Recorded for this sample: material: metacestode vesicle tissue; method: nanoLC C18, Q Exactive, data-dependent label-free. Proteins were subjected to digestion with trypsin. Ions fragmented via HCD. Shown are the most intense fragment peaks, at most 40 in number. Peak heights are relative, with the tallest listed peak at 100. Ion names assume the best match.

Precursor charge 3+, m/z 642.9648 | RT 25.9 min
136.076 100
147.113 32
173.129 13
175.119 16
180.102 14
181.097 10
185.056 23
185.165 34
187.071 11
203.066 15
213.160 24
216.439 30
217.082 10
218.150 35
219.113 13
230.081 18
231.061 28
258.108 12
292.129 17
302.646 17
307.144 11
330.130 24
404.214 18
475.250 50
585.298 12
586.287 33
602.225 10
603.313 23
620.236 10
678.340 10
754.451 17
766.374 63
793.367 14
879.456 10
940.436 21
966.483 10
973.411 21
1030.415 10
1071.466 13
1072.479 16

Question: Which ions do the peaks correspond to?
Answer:
mz,ion
136.076,Imm-Y
766.374,y7
475.250,y5
218.150,y2
586.287,y6-NH3
147.113,y1
231.061,b2
330.130,b3
603.313,y6
404.214,y4
292.129,int(YQ)
203.066,a2
258.108,int(AGE)
585.298,y6-H2O
187.071,int(GE)
1030.415,b9-H2O
879.456,y8
966.483,y9
217.082,int(ES)

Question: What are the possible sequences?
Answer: DDVVKDC(cam)ESLYQAGEAK, near certain, 99%

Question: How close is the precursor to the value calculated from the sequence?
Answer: Using the theoretical m/z of 642.9632, one obtains an error of +2.5 ppm.

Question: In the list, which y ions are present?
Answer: y1, y2, y4, y5, y6, y7, y8 and y9.

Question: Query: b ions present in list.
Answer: b2 and b3.

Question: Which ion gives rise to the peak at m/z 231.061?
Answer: Ion: b2. m/z: 231.061. Corresponds to the first 2 residues (DD), charge 1+.